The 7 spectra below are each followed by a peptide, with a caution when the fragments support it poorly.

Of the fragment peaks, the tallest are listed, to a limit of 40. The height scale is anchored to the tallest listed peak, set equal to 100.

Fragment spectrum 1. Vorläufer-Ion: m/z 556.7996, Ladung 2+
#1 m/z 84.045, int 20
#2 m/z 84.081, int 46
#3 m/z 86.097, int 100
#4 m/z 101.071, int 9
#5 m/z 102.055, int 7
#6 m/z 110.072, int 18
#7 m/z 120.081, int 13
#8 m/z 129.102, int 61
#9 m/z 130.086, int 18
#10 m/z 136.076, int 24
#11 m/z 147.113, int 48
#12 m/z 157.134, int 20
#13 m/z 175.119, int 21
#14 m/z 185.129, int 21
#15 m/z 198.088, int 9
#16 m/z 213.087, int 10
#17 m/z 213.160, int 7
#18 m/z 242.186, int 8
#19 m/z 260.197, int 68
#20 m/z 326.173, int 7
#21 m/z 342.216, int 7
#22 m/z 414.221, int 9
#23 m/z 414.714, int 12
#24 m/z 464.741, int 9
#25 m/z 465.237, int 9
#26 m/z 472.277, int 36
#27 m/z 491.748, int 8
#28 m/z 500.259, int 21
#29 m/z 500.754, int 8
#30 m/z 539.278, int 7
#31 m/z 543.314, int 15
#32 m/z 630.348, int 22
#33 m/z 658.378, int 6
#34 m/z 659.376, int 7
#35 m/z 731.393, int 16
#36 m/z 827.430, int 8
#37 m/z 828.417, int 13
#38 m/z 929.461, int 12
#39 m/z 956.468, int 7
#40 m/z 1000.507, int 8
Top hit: LAT[-18.0106]NTSAPDLK, good
Formula: C48H81N13O17
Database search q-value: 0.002
Protein: Microtubule-associated protein 4 (MAP4, P27816)
Residues whose order the peaks leave open: T3-N4, P8-D9
Peak annotations:
#1 m/z 84.045, int 20, id ?
#2 m/z 84.081, int 46, id imm. K-NH3
#3 m/z 86.097, int 100, id imm. L/I
#4 m/z 101.071, int 9, id ?
#5 m/z 102.055, int 7, id ?
#6 m/z 110.072, int 18, id ?
#7 m/z 120.081, int 13, id ?
#8 m/z 129.102, int 61, id y1-H2O+
#9 m/z 130.086, int 18, id y1-NH3+
#10 m/z 136.076, int 24, id ?
#11 m/z 147.113, int 48, id y1+
#12 m/z 157.134, int 20, id a2+
#13 m/z 175.119, int 21, id ?
#14 m/z 185.129, int 21, id b2+
#15 m/z 198.088, int 9, id int T[-18.0106]N
#16 m/z 213.087, int 10, id int PD
#17 m/z 213.160, int 7, id ?
#18 m/z 242.186, int 8, id y2-H2O+
#19 m/z 260.197, int 68, id y2+
#20 m/z 326.173, int 7, id int PDL
#21 m/z 342.216, int 7, id ?
#22 m/z 414.221, int 9, id y8-H2O++
#23 m/z 414.714, int 12, id ?
#24 m/z 464.741, int 9, id y9++
#25 m/z 465.237, int 9, id ?
#26 m/z 472.277, int 36, id y4+
#27 m/z 491.748, int 8, id y10-NH3++
#28 m/z 500.259, int 21, id y10++
#29 m/z 500.754, int 8, id ?
#30 m/z 539.278, int 7, id ?
#31 m/z 543.314, int 15, id y5+
#32 m/z 630.348, int 22, id y6+
#33 m/z 658.378, int 6, id ?
#34 m/z 659.376, int 7, id ?
#35 m/z 731.393, int 16, id y7+
#36 m/z 827.430, int 8, id y8-H2O+
#37 m/z 828.417, int 13, id y8-NH3+
#38 m/z 929.461, int 12, id ?
#39 m/z 956.468, int 7, id ?
#40 m/z 1000.507, int 8, id ?

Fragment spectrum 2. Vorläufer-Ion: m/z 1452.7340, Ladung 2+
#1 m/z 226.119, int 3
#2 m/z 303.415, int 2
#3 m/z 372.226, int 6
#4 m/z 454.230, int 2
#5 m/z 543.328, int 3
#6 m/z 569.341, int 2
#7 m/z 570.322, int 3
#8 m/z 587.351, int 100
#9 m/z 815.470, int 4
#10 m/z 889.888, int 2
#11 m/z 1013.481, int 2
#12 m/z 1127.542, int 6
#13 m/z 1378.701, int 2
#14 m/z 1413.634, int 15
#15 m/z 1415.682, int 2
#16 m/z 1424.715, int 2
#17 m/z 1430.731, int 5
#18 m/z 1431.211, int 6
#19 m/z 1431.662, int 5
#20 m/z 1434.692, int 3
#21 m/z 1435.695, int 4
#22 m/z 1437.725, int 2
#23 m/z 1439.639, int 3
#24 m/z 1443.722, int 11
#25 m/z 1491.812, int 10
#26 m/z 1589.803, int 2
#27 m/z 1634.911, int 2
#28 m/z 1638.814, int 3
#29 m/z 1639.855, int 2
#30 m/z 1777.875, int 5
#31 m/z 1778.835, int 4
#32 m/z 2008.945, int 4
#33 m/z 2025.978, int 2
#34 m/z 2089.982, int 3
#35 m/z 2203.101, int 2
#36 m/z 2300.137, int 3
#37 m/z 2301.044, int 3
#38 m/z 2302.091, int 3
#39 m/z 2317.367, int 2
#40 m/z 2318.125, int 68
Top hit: MVYSLVSVPEGNDISSIFELDPTTLR with a sodium ion in place of a proton (+21.982 Da) (unlocalised), tentative
Peak annotations:
#1 m/z 226.119, int 3, id ?
#2 m/z 303.415, int 2, id ?
#3 m/z 372.226, int 6, id y3-NH3+
#4 m/z 454.230, int 2, id ?
#5 m/z 543.328, int 3, id ?
#6 m/z 569.341, int 2, id y5-H2O+
#7 m/z 570.322, int 3, id y5-NH3+
#8 m/z 587.351, int 100, id y5+
#9 m/z 815.470, int 4, id y7+
#10 m/z 889.888, int 2, id ?
#11 m/z 1013.481, int 2, id y18++
#12 m/z 1127.542, int 6, id b10+
#13 m/z 1378.701, int 2, id y12+
#14 m/z 1413.634, int 15, id b13+
#15 m/z 1415.682, int 2, id ?
#16 m/z 1424.715, int 2, id ?
#17 m/z 1430.731, int 5, id ?
#18 m/z 1431.211, int 6, id ?
#19 m/z 1431.662, int 5, id ?
#20 m/z 1434.692, int 3, id ?
#21 m/z 1435.695, int 4, id ?
#22 m/z 1437.725, int 2, id ?
#23 m/z 1439.639, int 3, id ?
#24 m/z 1443.722, int 11, id parent-H2O++
#25 m/z 1491.812, int 10, id y13+
#26 m/z 1589.803, int 2, id y14-NH3+
#27 m/z 1634.911, int 2, id ?
#28 m/z 1638.814, int 3, id ?
#29 m/z 1639.855, int 2, id ?
#30 m/z 1777.875, int 5, id y16+
#31 m/z 1778.835, int 4, id ?
#32 m/z 2008.945, int 4, id y18-NH3+
#33 m/z 2025.978, int 2, id y18+
#34 m/z 2089.982, int 3, id b19+
#35 m/z 2203.101, int 2, id b20+
#36 m/z 2300.137, int 3, id ?
#37 m/z 2301.044, int 3, id b21-NH3+
#38 m/z 2302.091, int 3, id ?
#39 m/z 2317.367, int 2, id ?
#40 m/z 2318.125, int 68, id b21+

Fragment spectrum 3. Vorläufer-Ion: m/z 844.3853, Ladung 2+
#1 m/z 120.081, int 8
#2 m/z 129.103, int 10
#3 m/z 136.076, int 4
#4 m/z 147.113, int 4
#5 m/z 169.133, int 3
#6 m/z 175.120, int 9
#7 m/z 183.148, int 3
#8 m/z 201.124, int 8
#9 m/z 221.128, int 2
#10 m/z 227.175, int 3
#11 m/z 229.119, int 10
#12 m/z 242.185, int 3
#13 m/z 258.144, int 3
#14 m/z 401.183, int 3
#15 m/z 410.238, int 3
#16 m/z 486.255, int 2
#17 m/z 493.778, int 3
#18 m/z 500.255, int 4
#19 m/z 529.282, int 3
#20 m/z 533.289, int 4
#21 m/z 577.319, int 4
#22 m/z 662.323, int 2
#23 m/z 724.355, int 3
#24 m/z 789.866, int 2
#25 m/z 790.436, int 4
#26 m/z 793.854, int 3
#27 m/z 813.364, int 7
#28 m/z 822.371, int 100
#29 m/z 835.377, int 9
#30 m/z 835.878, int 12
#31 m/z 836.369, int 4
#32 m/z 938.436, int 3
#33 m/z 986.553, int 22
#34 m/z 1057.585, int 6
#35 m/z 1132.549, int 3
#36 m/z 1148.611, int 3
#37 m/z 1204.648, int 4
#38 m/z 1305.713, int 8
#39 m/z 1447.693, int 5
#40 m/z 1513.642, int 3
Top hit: TPLSEAEFEEIMNR with a sodium ion in place of a proton (+21.982 Da) (unlocalised), tentative
Peak annotations:
#1 m/z 120.081, int 8, id imm. F
#2 m/z 129.103, int 10, id ?
#3 m/z 136.076, int 4, id ?
#4 m/z 147.113, int 4, id ?
#5 m/z 169.133, int 3, id ?
#6 m/z 175.120, int 9, id y1+
#7 m/z 183.148, int 3, id ?
#8 m/z 201.124, int 8, id ?
#9 m/z 221.128, int 2, id ?
#10 m/z 227.175, int 3, id ?
#11 m/z 229.119, int 10, id ?
#12 m/z 242.185, int 3, id ?
#13 m/z 258.144, int 3, id ?
#14 m/z 401.183, int 3, id ?
#15 m/z 410.238, int 3, id ?
#16 m/z 486.255, int 2, id ?
#17 m/z 493.778, int 3, id ?
#18 m/z 500.255, int 4, id ?
#19 m/z 529.282, int 3, id ?
#20 m/z 533.289, int 4, id y4+
#21 m/z 577.319, int 4, id ?
#22 m/z 662.323, int 2, id y5+
#23 m/z 724.355, int 3, id ?
#24 m/z 789.866, int 2, id ?
#25 m/z 790.436, int 4, id ?
#26 m/z 793.854, int 3, id y13++
#27 m/z 813.364, int 7, id ?
#28 m/z 822.371, int 100, id ?
#29 m/z 835.377, int 9, id parent-H2O++
#30 m/z 835.878, int 12, id parent-NH3++
#31 m/z 836.369, int 4, id ?
#32 m/z 938.436, int 3, id y7+
#33 m/z 986.553, int 22, id ?
#34 m/z 1057.585, int 6, id ?
#35 m/z 1132.549, int 3, id ?
#36 m/z 1148.611, int 3, id ?
#37 m/z 1204.648, int 4, id ?
#38 m/z 1305.713, int 8, id ?
#39 m/z 1447.693, int 5, id ?
#40 m/z 1513.642, int 3, id b13+

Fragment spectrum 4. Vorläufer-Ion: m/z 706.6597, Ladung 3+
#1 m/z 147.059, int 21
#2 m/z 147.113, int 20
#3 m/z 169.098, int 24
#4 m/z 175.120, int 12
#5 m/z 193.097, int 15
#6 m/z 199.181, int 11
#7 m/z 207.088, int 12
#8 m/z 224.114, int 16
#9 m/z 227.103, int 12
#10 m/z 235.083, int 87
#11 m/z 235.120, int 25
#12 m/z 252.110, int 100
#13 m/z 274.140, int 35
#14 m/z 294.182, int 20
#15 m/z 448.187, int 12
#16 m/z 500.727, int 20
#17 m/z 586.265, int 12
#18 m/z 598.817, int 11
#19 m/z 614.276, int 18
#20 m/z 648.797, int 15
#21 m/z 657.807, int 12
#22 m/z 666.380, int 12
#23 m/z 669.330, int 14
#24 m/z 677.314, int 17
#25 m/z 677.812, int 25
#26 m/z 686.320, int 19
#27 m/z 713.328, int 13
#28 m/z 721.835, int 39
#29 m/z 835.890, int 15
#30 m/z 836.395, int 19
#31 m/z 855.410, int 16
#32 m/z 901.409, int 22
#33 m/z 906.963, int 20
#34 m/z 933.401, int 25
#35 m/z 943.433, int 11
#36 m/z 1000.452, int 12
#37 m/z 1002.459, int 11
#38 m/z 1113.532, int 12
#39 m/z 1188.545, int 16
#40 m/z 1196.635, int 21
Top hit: none found

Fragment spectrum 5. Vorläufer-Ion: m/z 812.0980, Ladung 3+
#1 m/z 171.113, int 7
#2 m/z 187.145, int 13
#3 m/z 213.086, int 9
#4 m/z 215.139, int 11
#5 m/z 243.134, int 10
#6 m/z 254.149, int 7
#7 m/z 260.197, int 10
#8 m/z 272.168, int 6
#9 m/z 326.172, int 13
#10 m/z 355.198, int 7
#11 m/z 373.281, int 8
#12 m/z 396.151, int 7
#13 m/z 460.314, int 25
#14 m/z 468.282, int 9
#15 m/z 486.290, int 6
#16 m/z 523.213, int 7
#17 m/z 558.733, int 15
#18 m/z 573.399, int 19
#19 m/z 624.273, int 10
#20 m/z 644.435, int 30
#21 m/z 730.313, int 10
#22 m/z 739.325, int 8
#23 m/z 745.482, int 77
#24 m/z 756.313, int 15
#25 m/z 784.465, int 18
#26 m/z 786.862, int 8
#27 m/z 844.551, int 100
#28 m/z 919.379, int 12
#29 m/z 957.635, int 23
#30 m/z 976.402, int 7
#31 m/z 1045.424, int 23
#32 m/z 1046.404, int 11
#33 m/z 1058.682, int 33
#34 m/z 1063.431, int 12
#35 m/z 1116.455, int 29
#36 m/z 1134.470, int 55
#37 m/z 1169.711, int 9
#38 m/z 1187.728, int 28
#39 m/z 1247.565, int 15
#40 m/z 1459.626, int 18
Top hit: AVSDASAGD[-18.0106]YGSAIETLVTAISLIK, speculative; else AVSD[-18.0106]ASAGDYGSAIETLVTAISLIK, speculative; else AVSDAS[-18.0106]AGDYGSAIETLVTAISLIK, speculative; else AVS[-18.0106]DASAGDYGSAIETLVTAISLIK, speculative
Protein: Cleavage and polyadenylation specificity factor subunit 6 (CPSF6, Q16630)
Peak annotations (first sequence):
#1 m/z 171.113, int 7, id b2+
#2 m/z 187.145, int 13, id y3++
#3 m/z 213.086, int 9, id ?
#4 m/z 215.139, int 11, id int TL
#5 m/z 243.134, int 10, id int IE
#6 m/z 254.149, int 7, id ?
#7 m/z 260.197, int 10, id y2+
#8 m/z 272.168, int 6, id ?
#9 m/z 326.172, int 13, id ?
#10 m/z 355.198, int 7, id ?
#11 m/z 373.281, int 8, id y3+
#12 m/z 396.151, int 7, id ?
#13 m/z 460.314, int 25, id y4+
#14 m/z 468.282, int 9, id ?
#15 m/z 486.290, int 6, id ?
#16 m/z 523.213, int 7, id ?
#17 m/z 558.733, int 15, id ?
#18 m/z 573.399, int 19, id y5+
#19 m/z 624.273, int 10, id ?
#20 m/z 644.435, int 30, id y6+
#21 m/z 730.313, int 10, id ?
#22 m/z 739.325, int 8, id ?
#23 m/z 745.482, int 77, id y7+
#24 m/z 756.313, int 15, id b9+
#25 m/z 784.465, int 18, id ?
#26 m/z 786.862, int 8, id ?
#27 m/z 844.551, int 100, id y8+
#28 m/z 919.379, int 12, id b10+
#29 m/z 957.635, int 23, id y9+
#30 m/z 976.402, int 7, id b11+
#31 m/z 1045.424, int 23, id b12-H2O+
#32 m/z 1046.404, int 11, id ?
#33 m/z 1058.682, int 33, id y10+
#34 m/z 1063.431, int 12, id b12+
#35 m/z 1116.455, int 29, id b13-H2O+
#36 m/z 1134.470, int 55, id b13+
#37 m/z 1169.711, int 9, id y11-H2O+
#38 m/z 1187.728, int 28, id y11+
#39 m/z 1247.565, int 15, id b14+
#40 m/z 1459.626, int 18, id b16-H2O+

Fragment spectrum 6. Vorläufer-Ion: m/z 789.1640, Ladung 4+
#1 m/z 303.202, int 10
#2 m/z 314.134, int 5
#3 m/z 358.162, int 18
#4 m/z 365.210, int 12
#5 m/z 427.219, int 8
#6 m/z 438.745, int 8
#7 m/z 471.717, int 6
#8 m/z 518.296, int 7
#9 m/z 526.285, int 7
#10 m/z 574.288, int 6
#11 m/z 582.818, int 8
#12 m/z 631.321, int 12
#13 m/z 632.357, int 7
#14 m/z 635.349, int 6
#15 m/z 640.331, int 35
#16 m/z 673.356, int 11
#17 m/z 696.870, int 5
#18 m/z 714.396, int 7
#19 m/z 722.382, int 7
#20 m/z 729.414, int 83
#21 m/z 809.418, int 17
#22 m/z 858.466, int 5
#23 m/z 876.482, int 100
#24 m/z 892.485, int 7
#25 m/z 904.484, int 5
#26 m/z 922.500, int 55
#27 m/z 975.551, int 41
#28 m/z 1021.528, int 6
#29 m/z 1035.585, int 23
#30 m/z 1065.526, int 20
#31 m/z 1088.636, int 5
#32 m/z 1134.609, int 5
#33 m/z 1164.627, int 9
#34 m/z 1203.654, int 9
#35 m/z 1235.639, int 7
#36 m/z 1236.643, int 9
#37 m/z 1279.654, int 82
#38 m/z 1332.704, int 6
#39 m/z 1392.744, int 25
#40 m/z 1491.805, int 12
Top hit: AT[+79.9663]PGPVIPEVPFEPSKPPVIEGLSPTVYR, speculative; else ATPGPVIPEVPFEPS[+79.9663]KPPVIEGLSPTVYR, speculative
Peak annotations (first sequence):
#1 m/z 303.202, int 10, id ?
#2 m/z 314.134, int 5, id ?
#3 m/z 358.162, int 18, id ?
#4 m/z 365.210, int 12, id ?
#5 m/z 427.219, int 8, id ?
#6 m/z 438.745, int 8, id ?
#7 m/z 471.717, int 6, id ?
#8 m/z 518.296, int 7, id ?
#9 m/z 526.285, int 7, id ?
#10 m/z 574.288, int 6, id ?
#11 m/z 582.818, int 8, id ?
#12 m/z 631.321, int 12, id ?
#13 m/z 632.357, int 7, id ?
#14 m/z 635.349, int 6, id y5+
#15 m/z 640.331, int 35, id ?
#16 m/z 673.356, int 11, id ?
#17 m/z 696.870, int 5, id ?
#18 m/z 714.396, int 7, id y13++
#19 m/z 722.382, int 7, id y6+
#20 m/z 729.414, int 83, id ?
#21 m/z 809.418, int 17, id ?
#22 m/z 858.466, int 5, id ?
#23 m/z 876.482, int 100, id ?
#24 m/z 892.485, int 7, id y8+
#25 m/z 904.484, int 5, id ?
#26 m/z 922.500, int 55, id ?
#27 m/z 975.551, int 41, id ?
#28 m/z 1021.528, int 6, id y9+
#29 m/z 1035.585, int 23, id ?
#30 m/z 1065.526, int 20, id ?
#31 m/z 1088.636, int 5, id ?
#32 m/z 1134.609, int 5, id y10+
#33 m/z 1164.627, int 9, id ?
#34 m/z 1203.654, int 9, id ?
#35 m/z 1235.639, int 7, id ?
#36 m/z 1236.643, int 9, id ?
#37 m/z 1279.654, int 82, id ?
#38 m/z 1332.704, int 6, id ?
#39 m/z 1392.744, int 25, id ?
#40 m/z 1491.805, int 12, id ?

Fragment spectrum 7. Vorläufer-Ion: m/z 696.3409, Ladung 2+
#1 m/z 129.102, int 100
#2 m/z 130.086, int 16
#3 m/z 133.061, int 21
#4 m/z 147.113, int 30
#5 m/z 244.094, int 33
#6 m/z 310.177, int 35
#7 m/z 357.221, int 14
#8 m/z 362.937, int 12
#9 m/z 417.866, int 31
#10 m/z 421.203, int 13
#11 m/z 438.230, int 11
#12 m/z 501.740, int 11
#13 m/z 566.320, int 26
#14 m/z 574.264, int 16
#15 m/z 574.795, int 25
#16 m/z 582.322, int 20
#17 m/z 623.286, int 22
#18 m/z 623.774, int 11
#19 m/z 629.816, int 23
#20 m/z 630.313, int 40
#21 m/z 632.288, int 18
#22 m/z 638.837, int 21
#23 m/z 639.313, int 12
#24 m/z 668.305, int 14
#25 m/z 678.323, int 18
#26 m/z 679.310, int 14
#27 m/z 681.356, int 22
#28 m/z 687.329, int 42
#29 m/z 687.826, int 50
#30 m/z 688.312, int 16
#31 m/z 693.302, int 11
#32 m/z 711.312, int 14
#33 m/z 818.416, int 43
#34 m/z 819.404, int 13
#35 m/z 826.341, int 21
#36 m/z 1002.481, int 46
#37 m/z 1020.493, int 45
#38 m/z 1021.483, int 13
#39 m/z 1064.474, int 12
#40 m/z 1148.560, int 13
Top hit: DQKW[+15.9949]HDKQYK, good
Formula: C62H90N18O19
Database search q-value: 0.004
Protein: Small ribosomal subunit protein uS12 (RPS23, P62266)
Residues whose order the peaks leave open: D1-Q2
Peak annotations:
#1 m/z 129.102, int 100, id y1-H2O+
#2 m/z 130.086, int 16, id y1-NH3+
#3 m/z 133.061, int 21, id ?
#4 m/z 147.113, int 30, id y1+
#5 m/z 244.094, int 33, id b2+
#6 m/z 310.177, int 35, id y2+
#7 m/z 357.221, int 14, id ?
#8 m/z 362.937, int 12, id ?
#9 m/z 417.866, int 31, id ?
#10 m/z 421.203, int 13, id y3-NH3+
#11 m/z 438.230, int 11, id y3+
#12 m/z 501.740, int 11, id y7-H2O++
#13 m/z 566.320, int 26, id ?
#14 m/z 574.264, int 16, id b4+
#15 m/z 574.795, int 25, id y8++
#16 m/z 582.322, int 20, id ?
#17 m/z 623.286, int 22, id b9++
#18 m/z 623.774, int 11, id ?
#19 m/z 629.816, int 23, id y9-H2O++
#20 m/z 630.313, int 40, id y9-NH3++
#21 m/z 632.288, int 18, id ?
#22 m/z 638.837, int 21, id ?
#23 m/z 639.313, int 12, id ?
#24 m/z 668.305, int 14, id ?
#25 m/z 678.323, int 18, id ?
#26 m/z 679.310, int 14, id ?
#27 m/z 681.356, int 22, id y5+
#28 m/z 687.329, int 42, id parent-H2O++
#29 m/z 687.826, int 50, id parent-NH3++
#30 m/z 688.312, int 16, id ?
#31 m/z 693.302, int 11, id b5-H2O+
#32 m/z 711.312, int 14, id b5+
#33 m/z 818.416, int 43, id y6+
#34 m/z 819.404, int 13, id ?
#35 m/z 826.341, int 21, id b6+
#36 m/z 1002.481, int 46, id y7-H2O+
#37 m/z 1020.493, int 45, id y7+
#38 m/z 1021.483, int 13, id ?
#39 m/z 1064.474, int 12, id b8-H2O+
#40 m/z 1148.560, int 13, id ?

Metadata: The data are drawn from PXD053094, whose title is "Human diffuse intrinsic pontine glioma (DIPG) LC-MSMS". Source organism: Homo sapiens. Sample details: material: anti-Flag immunoprecipitate from whole-cell lysate; extract: Flag affinity pull-down, SDS-PAGE gel bands. Protease used: trypsin. For these measurements the instrument was Q Exactive HF and fragmentation was done by HCD.